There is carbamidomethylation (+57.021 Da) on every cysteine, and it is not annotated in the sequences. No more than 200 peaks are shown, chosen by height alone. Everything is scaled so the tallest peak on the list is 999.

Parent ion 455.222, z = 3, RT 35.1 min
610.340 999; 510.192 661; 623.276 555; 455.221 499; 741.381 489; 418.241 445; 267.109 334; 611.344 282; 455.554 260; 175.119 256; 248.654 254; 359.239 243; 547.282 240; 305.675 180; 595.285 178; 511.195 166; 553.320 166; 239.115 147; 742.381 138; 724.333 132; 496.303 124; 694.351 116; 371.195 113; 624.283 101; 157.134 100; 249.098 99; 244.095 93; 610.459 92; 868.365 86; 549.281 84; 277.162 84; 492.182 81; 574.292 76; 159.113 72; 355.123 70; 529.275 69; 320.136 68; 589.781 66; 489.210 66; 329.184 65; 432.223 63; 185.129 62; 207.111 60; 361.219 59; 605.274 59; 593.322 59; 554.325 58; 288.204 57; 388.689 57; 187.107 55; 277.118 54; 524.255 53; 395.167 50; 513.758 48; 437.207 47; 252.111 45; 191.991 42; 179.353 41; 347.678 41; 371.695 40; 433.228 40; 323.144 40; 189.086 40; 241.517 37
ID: HEAGDIMGGHAIR (confidence 99%)
Molecular formula: C56H90N20O18S | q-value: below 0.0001 | Organism: Cricetulus griseus | Neutral mass: 1362.644 Da | Residues the ladder does not order: H1-E2
Identified fragments: 157.134 internal AI-CO, 175.119 y1, 185.129 internal AI, 239.115 a2, 244.095 internal AGD, 248.654 y4++, 249.098 b2-H2O, 252.111 internal GGH, 267.109 b2, 277.162 y5++, 288.204 y2, 305.675 y6++, 320.136 b3-H2O, 323.144 internal GGHA, 359.239 y3, 371.195 y7++, 371.695 y7++ iso1, 395.167 b4, 455.221 p+++, 455.554 p+++ iso1, 492.182 b5-H2O, 496.303 y4, 510.192 b5, 511.195 b5 iso1, 513.758 y10++, 549.281 y11++, 553.320 y5, 554.325 y5 iso1, 593.322 y6-NH3, 595.285 b12++, 605.274 b6-H2O, 610.340 y6, 611.344 y6 iso1, 623.276 b6, 624.283 b6 iso1, 741.381 y7, 742.381 y7 iso1, 868.365 b9
Likely co-fragmented peptide: ESFEGSVR/2 at m/z 455.72, with 361.219 y3, 418.241 y4, 547.282 y5, 694.351 y6

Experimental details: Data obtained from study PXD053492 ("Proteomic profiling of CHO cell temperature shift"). Sample species: Cricetulus griseus. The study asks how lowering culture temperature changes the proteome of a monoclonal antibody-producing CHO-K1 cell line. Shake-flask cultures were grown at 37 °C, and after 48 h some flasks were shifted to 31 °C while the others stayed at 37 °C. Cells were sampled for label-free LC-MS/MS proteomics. Recorded for this sample: strain: CHO-K1 (monoclonal antibody producing); material: cells; medium: SFM-II; treatment: 37 °C (no shift). Proteolytic enzyme: trypsin. The peptide ions were fragmented by HCD; the mass spectrometer was Orbitrap Eclipse.